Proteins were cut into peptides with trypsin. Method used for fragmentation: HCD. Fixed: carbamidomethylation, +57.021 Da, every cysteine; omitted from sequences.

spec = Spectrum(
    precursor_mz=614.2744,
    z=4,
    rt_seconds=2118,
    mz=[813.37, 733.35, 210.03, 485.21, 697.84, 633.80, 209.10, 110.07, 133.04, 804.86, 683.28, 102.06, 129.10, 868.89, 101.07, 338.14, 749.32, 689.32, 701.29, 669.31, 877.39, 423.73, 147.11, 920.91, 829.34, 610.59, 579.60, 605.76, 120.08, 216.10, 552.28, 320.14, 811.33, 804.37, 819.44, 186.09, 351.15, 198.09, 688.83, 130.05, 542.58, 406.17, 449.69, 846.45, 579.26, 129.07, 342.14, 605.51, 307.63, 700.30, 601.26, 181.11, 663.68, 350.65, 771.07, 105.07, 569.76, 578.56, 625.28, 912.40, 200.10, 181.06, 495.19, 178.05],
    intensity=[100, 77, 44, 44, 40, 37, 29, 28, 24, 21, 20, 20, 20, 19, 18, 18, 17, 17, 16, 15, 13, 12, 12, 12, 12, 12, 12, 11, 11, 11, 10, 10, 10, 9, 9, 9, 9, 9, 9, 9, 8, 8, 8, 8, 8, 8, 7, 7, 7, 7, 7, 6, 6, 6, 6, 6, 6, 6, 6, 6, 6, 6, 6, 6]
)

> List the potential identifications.
#1 HAEFESQCAQYAADRREEEK (confidence 0.99)

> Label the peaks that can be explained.
101.07	Imm-Q
102.06	Imm-E
110.07	Imm-H
120.08	Imm-F
129.10	y1-H2O
133.04	Imm-C(cam)
147.11	y1
181.11	a2
198.09	int. SQ-H2O
200.10	int. AQ
209.10	b2
216.10	int. SQ
307.63	b5++
320.14	b3-H2O
338.14	b3
342.14	b6-H2O++
351.15	b6++
406.17	b7-H2O++
423.73	y6++
485.21	b4
495.19	b8++
542.58	y13+++
552.28	y9++
633.80	y10++
683.28	b6-H2O
688.83	y11-H2O++
689.32	y11-NH3++
697.84	y11++
701.29	b6
733.35	y12++
749.32	y18+++
804.37	y13-H2O++
804.86	y13-NH3++
811.33	b7-H2O
813.37	y13++
829.34	b7
846.45	y6
868.89	y14-NH3++
877.39	y14++
912.40	y15-NH3++
920.91	y15++